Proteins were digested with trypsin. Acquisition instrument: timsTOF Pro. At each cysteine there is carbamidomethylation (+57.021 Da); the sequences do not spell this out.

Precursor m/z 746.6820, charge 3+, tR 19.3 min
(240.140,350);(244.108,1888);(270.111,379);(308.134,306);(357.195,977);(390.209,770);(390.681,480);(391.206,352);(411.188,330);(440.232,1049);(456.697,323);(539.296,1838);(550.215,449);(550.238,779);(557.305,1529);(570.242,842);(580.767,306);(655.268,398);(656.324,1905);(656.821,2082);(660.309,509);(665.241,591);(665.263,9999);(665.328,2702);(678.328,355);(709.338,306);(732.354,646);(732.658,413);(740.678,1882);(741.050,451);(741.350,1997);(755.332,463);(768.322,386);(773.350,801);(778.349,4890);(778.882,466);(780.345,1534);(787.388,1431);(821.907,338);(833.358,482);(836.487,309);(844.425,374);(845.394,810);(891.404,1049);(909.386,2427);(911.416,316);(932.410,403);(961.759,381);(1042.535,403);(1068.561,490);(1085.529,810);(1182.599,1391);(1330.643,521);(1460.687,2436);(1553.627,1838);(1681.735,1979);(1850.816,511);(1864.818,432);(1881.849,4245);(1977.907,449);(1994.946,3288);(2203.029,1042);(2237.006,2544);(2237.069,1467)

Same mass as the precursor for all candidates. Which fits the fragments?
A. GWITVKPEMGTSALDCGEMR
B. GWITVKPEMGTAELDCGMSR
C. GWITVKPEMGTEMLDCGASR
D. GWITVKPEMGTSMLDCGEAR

C, that is, GWITVKPEMGTEMLDCGASR.

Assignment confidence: firm
Fragment matches: 244.108 b_2, 357.195 b_3, 390.209 y_4, 440.232 b_4-H2O, 539.296 b_5-H2O, 550.238 y_5, 557.305 b_5, 570.242 y_10(2+), 655.268 y_12-H2O(2+), 656.324 b_12-H2O(2+), 656.821 b_12-NH3(2+), 665.263 y_6, 665.328 b_12(2+), 740.678 precursor-H2O(3+), 768.322 y_14-H2O(2+), 778.349 y_7, 778.882 b_14-NH3(2+), 787.388 b_14(2+), 909.386 y_8, 932.410 y_17-H2O(2+), 1042.535 b_9, 1182.599 b_11-H2O, 1460.687 b_13, 1553.627 y_14, 1681.735 y_15, 1864.818 y_17-NH3, 1881.849 y_17, 1977.907 y_18-NH3, 1994.946 y_18